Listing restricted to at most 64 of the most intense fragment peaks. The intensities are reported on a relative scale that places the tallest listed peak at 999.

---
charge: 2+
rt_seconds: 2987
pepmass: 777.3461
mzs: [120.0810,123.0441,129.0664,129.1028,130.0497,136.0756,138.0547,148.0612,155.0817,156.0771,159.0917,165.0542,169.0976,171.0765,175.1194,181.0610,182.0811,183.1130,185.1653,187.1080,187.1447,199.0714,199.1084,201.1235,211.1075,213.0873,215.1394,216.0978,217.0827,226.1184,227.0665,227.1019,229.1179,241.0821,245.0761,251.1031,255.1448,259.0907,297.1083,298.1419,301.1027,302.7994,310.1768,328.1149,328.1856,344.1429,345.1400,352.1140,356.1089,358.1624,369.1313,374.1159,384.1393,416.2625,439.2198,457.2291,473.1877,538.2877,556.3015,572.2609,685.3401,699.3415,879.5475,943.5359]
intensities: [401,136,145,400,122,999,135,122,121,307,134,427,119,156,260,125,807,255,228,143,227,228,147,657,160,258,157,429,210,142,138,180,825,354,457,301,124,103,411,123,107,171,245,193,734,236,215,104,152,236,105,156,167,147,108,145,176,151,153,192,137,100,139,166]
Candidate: EVVIDEVSQEEDY [0.99]
Mods: none
Chemical formula: C66H100N14O29
Precursor error: -0.3 ppm
Share of listed intensity explained: 39%
Cleavages seen: 6 of 12
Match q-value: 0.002
Precursor neutral mass: 1552.678 Da
Cleavage: one end was not made by the enzyme
Stretches of unproven order: E1-V2, I4-D5, V7-E11
Peak identities:
182.0811	y1
297.1083	y2
229.1179	b2
328.1856	b3
556.3015	b5
685.3401	b6
211.1075	b2-H2O
310.1768	b3-H2O
538.2877	b5-H2O
201.1235	a2
344.1429	int DEV
345.1400	int SQE
358.1624	int IDE
457.2291	int VIDE
136.0756	Imm-Y

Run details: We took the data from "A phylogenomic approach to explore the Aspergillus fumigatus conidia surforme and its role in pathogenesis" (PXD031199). Trypsin shaving of the conidial surface of four Aspergillus species (A. fumigatus, A. fischeri, A. oerlinghausenensis, A. lentulus) in resting and swollen (4 h germinated) conidia. The aim is to find surface proteins unique to A. fumigatus. Three biological replicates per species. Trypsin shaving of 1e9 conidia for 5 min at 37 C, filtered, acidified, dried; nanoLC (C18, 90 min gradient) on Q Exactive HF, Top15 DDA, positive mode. Recorded for this sample: material: conidial surface peptides (trypsin shaving); medium: potato dextrose agar. Proteolysis: trypsin. Tandem mass spectra were obtained on Q Exactive HF.